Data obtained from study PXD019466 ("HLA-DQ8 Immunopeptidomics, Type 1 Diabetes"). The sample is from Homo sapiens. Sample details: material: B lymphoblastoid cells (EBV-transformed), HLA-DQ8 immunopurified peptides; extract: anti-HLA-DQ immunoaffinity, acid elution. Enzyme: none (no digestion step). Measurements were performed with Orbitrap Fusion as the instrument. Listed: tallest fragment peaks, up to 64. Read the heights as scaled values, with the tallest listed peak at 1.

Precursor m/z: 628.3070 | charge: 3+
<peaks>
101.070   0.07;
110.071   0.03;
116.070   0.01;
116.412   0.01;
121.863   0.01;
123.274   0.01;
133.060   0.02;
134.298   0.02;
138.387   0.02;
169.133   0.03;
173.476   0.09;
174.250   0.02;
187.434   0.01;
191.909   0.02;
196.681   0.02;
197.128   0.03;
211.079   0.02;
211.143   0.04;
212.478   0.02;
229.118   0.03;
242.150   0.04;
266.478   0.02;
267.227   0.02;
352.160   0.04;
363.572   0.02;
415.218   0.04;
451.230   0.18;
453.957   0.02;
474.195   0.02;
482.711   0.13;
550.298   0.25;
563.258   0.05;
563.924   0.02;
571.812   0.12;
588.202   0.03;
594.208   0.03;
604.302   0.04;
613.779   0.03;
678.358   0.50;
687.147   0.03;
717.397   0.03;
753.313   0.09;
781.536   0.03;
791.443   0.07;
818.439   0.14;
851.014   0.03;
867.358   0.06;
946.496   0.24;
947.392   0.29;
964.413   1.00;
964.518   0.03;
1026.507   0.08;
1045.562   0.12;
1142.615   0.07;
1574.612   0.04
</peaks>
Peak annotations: 133.06 y(1), 753.31 y(6), 867.36 y(7), 964.41 y(8), 482.71 y(8)²⁺, 352.16 b(3), 451.23 b(4), 550.30 b(5), 678.36 b(6), 791.44 b(7), 947.39 y(8)-NH3, 474.20 y(8)-NH3²⁺, 242.15 internal QL, 101.07 immonium Q, 110.07 immonium H
Top candidate: HDVVVQLQPNGERDYN, probability 99%
PTMs: none
Share of listed intensity explained: 63%
Bonds covered: 9 of 15
Source protein: E3 ubiquitin-protein ligase RNF13 (RNF13, O43567)
Location: 361-376
Observed mass: 1881.899 Da
Stretches of unproven order: H1-V3, G11-Y15